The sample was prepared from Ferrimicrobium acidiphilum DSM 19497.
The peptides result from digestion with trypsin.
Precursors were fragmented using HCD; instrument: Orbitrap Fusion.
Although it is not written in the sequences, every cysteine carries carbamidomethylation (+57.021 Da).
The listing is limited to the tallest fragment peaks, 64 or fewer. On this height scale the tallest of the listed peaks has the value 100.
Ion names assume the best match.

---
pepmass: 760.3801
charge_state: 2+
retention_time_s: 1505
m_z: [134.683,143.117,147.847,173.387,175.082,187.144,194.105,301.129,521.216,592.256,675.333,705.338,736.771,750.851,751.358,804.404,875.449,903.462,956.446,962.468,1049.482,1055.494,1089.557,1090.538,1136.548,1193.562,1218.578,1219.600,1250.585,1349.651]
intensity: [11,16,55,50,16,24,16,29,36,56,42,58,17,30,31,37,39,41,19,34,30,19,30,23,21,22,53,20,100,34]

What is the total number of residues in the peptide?
The peptide has 16 residues.

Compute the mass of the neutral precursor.
The expression (m/z − 1.00728) × 2 evaluates to 1518.746 Da.

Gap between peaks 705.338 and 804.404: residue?
The gap amounts to 99.066; the matching residue is valine (V) at residue mass 99.068.

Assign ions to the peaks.
1250.585 -> y(13); 705.338 -> y(6); 592.256 -> y(5); 675.333 -> y(14)^2; 875.449 -> y(8); 804.404 -> y(7); 521.216 -> y(4); 1349.651 -> y(14); 962.468 -> y(9); 1193.562 -> y(12); 1136.548 -> y(11); 143.117 -> a(2)

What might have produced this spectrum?
AVVGGSSSAVLAGECR, probability 99%